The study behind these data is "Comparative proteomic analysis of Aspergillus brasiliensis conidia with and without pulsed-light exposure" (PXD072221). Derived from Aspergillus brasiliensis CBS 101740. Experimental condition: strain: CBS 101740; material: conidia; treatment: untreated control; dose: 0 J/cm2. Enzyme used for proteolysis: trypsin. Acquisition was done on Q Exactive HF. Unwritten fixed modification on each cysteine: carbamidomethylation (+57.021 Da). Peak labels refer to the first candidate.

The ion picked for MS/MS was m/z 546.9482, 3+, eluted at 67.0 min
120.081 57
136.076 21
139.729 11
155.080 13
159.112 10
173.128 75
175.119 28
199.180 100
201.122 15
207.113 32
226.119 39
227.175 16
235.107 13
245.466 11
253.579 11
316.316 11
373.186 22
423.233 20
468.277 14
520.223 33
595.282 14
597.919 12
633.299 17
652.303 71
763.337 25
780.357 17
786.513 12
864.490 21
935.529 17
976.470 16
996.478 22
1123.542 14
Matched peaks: 175.12 [y1+], 423.23 [y3+], 595.28 [y5+], 652.30 [y6+], 780.36 [y7+], 227.18 [b2+], 763.34 [y7-NH3+], 199.18 [a2+], 226.12 [internal PQ], 373.19 [internal PQF], 520.22 [internal PQFM[Oxidation]], 120.08 [imm(F)]
Peptide candidates:
1. IIPQFM[Oxidation]LQGGDFTR (confidence 0.90)
Formula: C74H115N19O21S; Precursor mass error: -0.5 ppm; Explained intensity: 55%; Bonds covered: 6 of 13; From protein: Peptidyl-prolyl cis-trans isomerase (ASPBRDRAFT_42598, A0A1L9UMX5); Precursor neutral mass: 1637.823 Da